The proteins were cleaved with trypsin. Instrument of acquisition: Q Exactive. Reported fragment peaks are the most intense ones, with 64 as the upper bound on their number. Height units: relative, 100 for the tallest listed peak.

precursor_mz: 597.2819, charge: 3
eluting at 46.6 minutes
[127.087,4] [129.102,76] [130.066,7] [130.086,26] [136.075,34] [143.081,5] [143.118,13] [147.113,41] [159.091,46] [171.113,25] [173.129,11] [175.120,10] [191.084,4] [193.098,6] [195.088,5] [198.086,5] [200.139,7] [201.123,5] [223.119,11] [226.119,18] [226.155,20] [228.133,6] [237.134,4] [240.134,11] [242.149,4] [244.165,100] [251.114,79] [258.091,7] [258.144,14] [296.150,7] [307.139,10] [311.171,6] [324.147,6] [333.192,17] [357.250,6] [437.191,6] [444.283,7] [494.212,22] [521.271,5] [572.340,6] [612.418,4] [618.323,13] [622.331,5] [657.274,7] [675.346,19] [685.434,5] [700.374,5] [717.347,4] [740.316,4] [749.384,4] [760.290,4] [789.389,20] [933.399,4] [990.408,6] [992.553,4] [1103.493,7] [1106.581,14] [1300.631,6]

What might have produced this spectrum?
  [Acetyl]-AHWGYTDKNGPSTWK (prob. 99%)

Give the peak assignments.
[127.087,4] [?] [129.102,76] [y1-H2O] [130.066,7] [?] [130.086,26] [y1-NH3] [136.075,34] [immonium Y] [143.081,5] [?] [143.118,13] [?] [147.113,41] [y1] [159.091,46] [immonium W] [171.113,25] [?] [173.129,11] [?] [175.120,10] [?] [191.084,4] [?] [193.098,6] [?] [195.088,5] [?] [198.086,5] [?] [200.139,7] [?] [201.123,5] [?] [223.119,11] [a2] [226.119,18] [?] [226.155,20] [?] [228.133,6] [?] [237.134,4] [?] [240.134,11] [?] [242.149,4] [?] [244.165,100] [?] [251.114,79] [b2] [258.091,7] [?] [258.144,14] [?] [296.150,7] [internal HW-CO] [307.139,10] [?] [311.171,6] [?] [324.147,6] [internal HW] [333.192,17] [y2] [357.250,6] [?] [437.191,6] [b3] [444.283,7] [?] [494.212,22] [b4] [521.271,5] [y4] [572.340,6] [?] [612.418,4] [?] [618.323,13] [y5] [622.331,5] [?] [657.274,7] [b5] [675.346,19] [y6] [685.434,5] [?] [700.374,5] [?] [717.347,4] [?] [740.316,4] [b6-H2O] [749.384,4] [?] [760.290,4] [?] [789.389,20] [y7] [933.399,4] [?] [990.408,6] [?] [992.553,4] [?] [1103.493,7] [?] [1106.581,14] [?] [1300.631,6] [?]
Likely co-fragmented peptide: LGSMVGHNSGYIQSLPK, 3+, precursor 596.64. Ions: b2 171.113, y2 244.165, b3 258.144, y3 357.250, y4 444.283, y5 572.340, b11 1103.493, y10 1106.581